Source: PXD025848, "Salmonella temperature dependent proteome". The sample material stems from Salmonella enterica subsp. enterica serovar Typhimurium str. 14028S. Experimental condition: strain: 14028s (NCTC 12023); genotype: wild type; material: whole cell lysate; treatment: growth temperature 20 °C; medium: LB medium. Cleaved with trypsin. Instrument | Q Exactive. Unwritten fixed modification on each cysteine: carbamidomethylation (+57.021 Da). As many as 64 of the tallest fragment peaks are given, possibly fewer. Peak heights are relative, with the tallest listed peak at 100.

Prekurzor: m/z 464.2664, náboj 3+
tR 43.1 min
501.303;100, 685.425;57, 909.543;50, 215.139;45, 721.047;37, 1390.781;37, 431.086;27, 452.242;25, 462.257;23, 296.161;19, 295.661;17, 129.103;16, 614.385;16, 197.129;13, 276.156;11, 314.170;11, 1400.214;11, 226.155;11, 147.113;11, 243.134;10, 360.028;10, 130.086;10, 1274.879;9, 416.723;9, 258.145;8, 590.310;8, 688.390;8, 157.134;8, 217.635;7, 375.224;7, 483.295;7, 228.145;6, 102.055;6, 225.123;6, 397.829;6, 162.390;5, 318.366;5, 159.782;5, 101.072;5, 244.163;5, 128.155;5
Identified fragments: 147.11 y1, 276.16 y2, 375.22 y3, 688.39 y6, 228.15 b2, 462.26 b4, 590.31 b5, 295.66 b5²⁺, 416.72 b7²⁺, 452.24 b8²⁺, 129.10 y1-H2O, 130.09 y1-NH3, 258.15 y2-H2O, 1390.78 precursor, 101.07 Q immonium, 102.06 E immonium
Leading candidate: ARPHQLEAIVEK
How sure: secure, 99%
Calculated monoisotopic mass: 1389.7728 Da
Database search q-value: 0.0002
Precursor neutral mass: 1389.777 Da
Probably co-isolated: ELALPKEK, charge 2, m/z 464.28; its peaks: 243.13 b2, 314.17 b3, 501.30 y4, 614.39 y5, 685.43 y6